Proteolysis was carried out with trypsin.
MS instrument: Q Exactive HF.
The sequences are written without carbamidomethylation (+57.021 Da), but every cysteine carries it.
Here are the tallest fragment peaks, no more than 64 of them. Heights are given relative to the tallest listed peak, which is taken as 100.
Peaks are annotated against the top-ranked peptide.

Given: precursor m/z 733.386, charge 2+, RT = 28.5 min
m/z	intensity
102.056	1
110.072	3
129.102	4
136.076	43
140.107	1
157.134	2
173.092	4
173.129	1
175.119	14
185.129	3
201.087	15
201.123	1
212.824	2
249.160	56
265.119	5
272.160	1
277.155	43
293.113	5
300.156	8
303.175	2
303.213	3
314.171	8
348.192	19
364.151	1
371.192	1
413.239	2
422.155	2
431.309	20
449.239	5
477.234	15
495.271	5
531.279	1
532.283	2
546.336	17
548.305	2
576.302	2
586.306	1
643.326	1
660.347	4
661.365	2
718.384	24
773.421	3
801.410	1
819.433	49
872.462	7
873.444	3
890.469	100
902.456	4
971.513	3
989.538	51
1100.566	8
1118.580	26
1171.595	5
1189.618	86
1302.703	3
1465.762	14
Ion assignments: y1 175.119; y2 303.213; y3 431.309; y4 546.336; y5 661.365; y6 718.384; y7 819.433; y8 890.469; y9 989.538; y9^2 495.271; y10 1118.580; y11 1189.618; y12 1302.703; b2 277.155; b3 348.192; b4 477.234; b5 576.302; y8-H2O 872.462; y8-NH3 873.444; y10-H2O 1100.566; y11-H2O^2 586.306; a2 249.160; a4 449.239; a5 548.305; precursor 1465.762; int(LA-CO) 157.134; int(AT) 173.092; int(LA) 185.129; int(AE) 201.087; int(VAT) 272.160; int(AEV) 300.156; int(LAE) 314.171; int(AEVA) 371.192; int(LAEV) 413.239; imm. E 102.056; imm. Y 136.076
Assignment: YLAEVATGDDKKR (high)
Calculated mass: 1464.7573 Da; Stretches of unproven order: none